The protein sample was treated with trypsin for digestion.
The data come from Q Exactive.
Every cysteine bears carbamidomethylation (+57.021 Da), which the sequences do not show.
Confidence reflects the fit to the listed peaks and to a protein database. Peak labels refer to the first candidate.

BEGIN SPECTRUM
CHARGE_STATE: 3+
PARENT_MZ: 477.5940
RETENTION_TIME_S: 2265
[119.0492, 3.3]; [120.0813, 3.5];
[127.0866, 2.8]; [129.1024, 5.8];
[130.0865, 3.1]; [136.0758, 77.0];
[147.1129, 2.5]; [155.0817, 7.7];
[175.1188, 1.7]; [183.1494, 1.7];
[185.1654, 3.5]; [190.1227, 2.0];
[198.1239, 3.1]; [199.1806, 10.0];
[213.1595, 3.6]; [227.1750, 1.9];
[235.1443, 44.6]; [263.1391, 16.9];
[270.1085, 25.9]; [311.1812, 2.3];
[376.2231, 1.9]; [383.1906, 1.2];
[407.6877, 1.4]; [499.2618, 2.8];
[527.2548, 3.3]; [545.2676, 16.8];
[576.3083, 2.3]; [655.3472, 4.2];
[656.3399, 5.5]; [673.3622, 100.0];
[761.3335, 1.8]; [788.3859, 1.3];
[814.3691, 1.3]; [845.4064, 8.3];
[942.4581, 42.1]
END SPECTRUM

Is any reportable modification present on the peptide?
No, none.

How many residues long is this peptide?
It contains 13 residues.

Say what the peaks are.
y(1)+ +K at 147.1129; y(5)+ at 576.3083; y(6)+ +P at 673.3622; y(7)+ +D at 788.3859; y(8)+ +G at 845.4064; y(9)+ +P at 942.4581; b(2)+ +YV at 263.1391; b(3)+ +I at 376.2231; y(1)-H2O+ at 129.1024; y(1)-NH3+ at 130.0865; y(6)-H2O+ at 655.3472; y(6)-NH3+ at 656.3399; a(2)+ at 235.1443; int(PG-CO) at 127.0866; int(PG) at 155.0817; int(VI-CO) at 185.1654; int(IL-CO) at 199.1806; int(VI) at 213.1595; int(IL) at 227.1750; int(PGD) at 270.1085; int(PGR) at 311.1812; int(LPGD) at 383.1906; int(PGRSE) at 527.2548; imm(Y) at 136.0758

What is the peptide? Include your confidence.
YVILPGDPGRSEK (99%)

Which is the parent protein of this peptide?
Uridine phosphorylase (udp, A0A0B7GXK4, Treponema phagedenis), residues 24 to 36.

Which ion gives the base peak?
The annotation at m/z 673.3622 is y(6)+, which stands for the last 6 residues (PGRSEK), charge 1+.

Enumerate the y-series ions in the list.
y1, y5, y6, y7, y8 and y9.